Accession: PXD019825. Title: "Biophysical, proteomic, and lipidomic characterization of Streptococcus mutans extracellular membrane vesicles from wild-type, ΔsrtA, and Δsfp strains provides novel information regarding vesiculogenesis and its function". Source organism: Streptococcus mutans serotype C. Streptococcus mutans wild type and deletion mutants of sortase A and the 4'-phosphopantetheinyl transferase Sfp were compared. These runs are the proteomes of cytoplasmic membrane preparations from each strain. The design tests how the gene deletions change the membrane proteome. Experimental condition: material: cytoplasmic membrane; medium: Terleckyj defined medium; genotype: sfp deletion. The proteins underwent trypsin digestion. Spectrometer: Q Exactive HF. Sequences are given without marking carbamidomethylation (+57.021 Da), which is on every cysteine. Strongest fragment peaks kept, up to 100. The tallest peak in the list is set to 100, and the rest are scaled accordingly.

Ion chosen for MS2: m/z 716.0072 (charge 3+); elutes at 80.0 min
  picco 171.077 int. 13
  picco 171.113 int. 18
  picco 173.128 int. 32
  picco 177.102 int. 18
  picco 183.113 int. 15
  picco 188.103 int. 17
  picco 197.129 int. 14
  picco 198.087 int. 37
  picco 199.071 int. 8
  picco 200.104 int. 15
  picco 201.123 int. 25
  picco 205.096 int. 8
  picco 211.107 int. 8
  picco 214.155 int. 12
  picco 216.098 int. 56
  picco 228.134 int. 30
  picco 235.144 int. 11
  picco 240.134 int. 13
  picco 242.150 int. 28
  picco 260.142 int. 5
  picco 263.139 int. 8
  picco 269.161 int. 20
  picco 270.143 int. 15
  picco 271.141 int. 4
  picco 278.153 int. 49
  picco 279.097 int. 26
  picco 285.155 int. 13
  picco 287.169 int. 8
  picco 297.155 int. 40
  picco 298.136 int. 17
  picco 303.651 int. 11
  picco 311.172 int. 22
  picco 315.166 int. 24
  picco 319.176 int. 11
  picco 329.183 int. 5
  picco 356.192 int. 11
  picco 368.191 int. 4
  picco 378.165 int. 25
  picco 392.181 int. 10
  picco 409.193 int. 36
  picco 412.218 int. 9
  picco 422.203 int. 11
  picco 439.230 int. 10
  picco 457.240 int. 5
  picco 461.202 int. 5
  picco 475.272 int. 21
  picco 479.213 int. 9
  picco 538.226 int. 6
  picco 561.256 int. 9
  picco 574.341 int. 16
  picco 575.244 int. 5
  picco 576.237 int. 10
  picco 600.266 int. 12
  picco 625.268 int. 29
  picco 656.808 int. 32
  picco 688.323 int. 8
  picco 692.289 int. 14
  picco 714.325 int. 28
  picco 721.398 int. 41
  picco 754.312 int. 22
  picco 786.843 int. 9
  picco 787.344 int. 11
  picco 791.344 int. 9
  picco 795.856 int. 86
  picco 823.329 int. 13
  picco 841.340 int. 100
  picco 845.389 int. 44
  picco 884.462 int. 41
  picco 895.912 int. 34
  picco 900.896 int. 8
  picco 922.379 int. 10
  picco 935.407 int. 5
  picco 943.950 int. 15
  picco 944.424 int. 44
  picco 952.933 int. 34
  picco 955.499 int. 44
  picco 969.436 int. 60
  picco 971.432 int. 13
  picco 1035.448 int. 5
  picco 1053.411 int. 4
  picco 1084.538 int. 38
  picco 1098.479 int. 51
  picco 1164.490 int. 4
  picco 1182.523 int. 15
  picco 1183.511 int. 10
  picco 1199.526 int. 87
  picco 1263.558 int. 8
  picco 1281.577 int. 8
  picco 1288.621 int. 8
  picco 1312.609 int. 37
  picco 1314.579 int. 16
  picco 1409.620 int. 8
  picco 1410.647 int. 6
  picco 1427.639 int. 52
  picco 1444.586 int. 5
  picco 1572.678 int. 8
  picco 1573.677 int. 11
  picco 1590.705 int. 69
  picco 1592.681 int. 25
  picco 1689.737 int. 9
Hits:
* AGINTVYDLTEKSESEMMK	0.99
Chemical formula: C90H148N22O34S2
Calculated mass: 2144.9970 Da
Matched intensity: 69%
Bond coverage: 14 of 18
Order taken from the database: A1-I3, S15-E16, M18-K19
Interpreted peaks: y7+ at 841.34, y10+ at 1199.53, y13++ at 795.86, y13+ at 1590.71, y8+ at 969.44, internal-NT at 216.10, y12+ at 1427.64, y9+ at 1098.48, y2+ at 278.15, y16-NH3++ at 944.42, y14++ at 845.39, internal-NTV-H2O at 297.16, y11+ at 1312.61, internal-NT-H2O at 198.09, y3+ at 409.19, y15++ at 895.91, y16++ at 952.93, internal-TV-CO at 173.13, y11++ at 656.81, internal-IN at 228.13, y5+ at 625.27, b3+ at 242.15, y12++ at 714.33, internal-YD at 279.10, internal-VYD at 378.17, internal-TV at 201.12, internal-NTV at 315.17, y6+ at 754.31, internal-INT-H2O at 311.17, internal-GI at 171.11, internal-NT-CO at 188.10, internal-TV-H2O at 183.11, y7-H2O+ at 823.33, internal-GIN at 285.16, a3+ at 214.16, y10++ at 600.27, internal-VY-CO at 235.14, y13-NH3++ at 787.34, y13-NH3+ at 1573.68, b4+ at 356.19, b5-H2O+ at 439.23, internal-YDL at 392.18, y13-H2O++ at 786.84, internal-TVYD at 479.21, y12-H2O+ at 1409.62, y13-H2O+ at 1572.68, internal-VY at 263.14, internal-INT at 329.18, y2-H2O+ at 260.14, b5+ at 457.24